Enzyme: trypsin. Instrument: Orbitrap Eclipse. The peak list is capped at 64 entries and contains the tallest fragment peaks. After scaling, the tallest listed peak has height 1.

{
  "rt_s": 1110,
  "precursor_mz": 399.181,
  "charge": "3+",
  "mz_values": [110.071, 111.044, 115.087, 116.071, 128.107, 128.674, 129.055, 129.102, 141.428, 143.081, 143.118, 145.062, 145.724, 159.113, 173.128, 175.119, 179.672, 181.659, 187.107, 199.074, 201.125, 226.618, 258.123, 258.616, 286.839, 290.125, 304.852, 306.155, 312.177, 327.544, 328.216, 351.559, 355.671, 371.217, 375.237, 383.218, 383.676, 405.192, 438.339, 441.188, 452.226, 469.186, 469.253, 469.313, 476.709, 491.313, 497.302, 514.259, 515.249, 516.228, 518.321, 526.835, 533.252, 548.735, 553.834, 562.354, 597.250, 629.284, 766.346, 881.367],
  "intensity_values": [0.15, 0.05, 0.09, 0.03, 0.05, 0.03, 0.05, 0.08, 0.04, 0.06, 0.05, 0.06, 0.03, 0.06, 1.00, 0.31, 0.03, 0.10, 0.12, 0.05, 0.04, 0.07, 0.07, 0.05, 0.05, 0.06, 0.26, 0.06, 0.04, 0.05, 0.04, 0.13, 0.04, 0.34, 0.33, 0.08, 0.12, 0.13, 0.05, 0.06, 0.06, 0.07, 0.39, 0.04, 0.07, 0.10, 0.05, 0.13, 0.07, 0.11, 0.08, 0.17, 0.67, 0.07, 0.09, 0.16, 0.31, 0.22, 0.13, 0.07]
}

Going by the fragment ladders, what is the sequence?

The precursor ion (m/z 399.181, charge 3+) has a neutral mass of 1194.521 Da.

In the y series, reading runs from the C-terminus and begins at water plus a proton (19.018):
y1 175.119: +156.101 = R
y2 312.177: +137.058 = H
y3 383.218: +71.041 = A
y4 514.259: +131.041 = M
y5 629.284: +115.025 = D
y6 766.346: +137.062 = H
y7 881.367: +115.021 = D
Beyond the last y ion, up to the whole peptide (MH+): 314.16 = possibly K + W (order not shown)

Together the steps give [314.16]DHDMAHR, with each open stretch written as its mass.

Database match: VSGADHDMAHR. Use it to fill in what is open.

314.16: VSGA, 314.159 by calculation
Whole peptide: calculated 1194.520 Da, measured 1194.521.

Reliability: near certain
Labelled peaks: 110.071 is immonium H | 159.113 is a2 | 175.119 is y1 | 187.107 is b2 | 312.177 is y2 | 383.218 is y3 | 383.676 is y6(2+) | 441.188 is y7(2+) | 476.709 is y8(2+) | 514.259 is y4 | 548.735 is y10(2+) | 629.284 is y5 | 766.346 is y6 | 881.367 is y7